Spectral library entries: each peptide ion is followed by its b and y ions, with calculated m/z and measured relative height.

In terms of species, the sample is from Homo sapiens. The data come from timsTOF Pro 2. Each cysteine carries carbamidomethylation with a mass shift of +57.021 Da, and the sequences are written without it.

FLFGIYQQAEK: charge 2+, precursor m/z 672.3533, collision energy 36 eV
261.160	36	b2
347.193	14	y3
408.228	11	b3
465.250	15	b4
475.251	29	y4
603.310	32	y5
766.373	94	y6
879.457	15	y7
936.479	68	y8
1083.547	100	y9
1196.631	12	y10

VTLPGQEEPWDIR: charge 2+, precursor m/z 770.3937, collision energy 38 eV
288.203	58	y2
403.230	33	y3
468.282	53	b5
589.309	66	y4
596.340	35	b6
686.362	96	y5
725.383	34	b7
815.405	100	y6
944.447	62	y7
1072.506	32	y8
1129.527	63	y9
1226.580	45	y10
1339.664	18	y11

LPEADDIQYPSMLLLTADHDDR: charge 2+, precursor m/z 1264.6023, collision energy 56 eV
542.232	43	y4
641.278	32	b6
657.259	33	y5
728.296	53	y6
754.362	81	b7
829.344	100	y7
882.420	39	b8
942.428	32	y8
1045.484	50	b9
1386.668	25	y12
1586.777	4	b14

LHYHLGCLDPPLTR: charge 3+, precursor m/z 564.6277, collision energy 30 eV
251.150	32	b2
292.182	27	y5 2+
361.193	26	b6 2+
389.251	19	y3
414.214	22	b3
441.208	28	b7 2+
486.303	28	y4
497.750	33	b8 2+
551.273	33	b4
555.263	44	b9 2+
583.356	100	y5
664.357	11	b5
698.383	16	y6
721.366	30	y12 2+
721.378	12	b6
789.896	27	y13 2+
811.467	18	y7
881.409	26	b7
971.498	18	y8
994.493	19	b8
1028.519	55	y9
1109.520	14	b9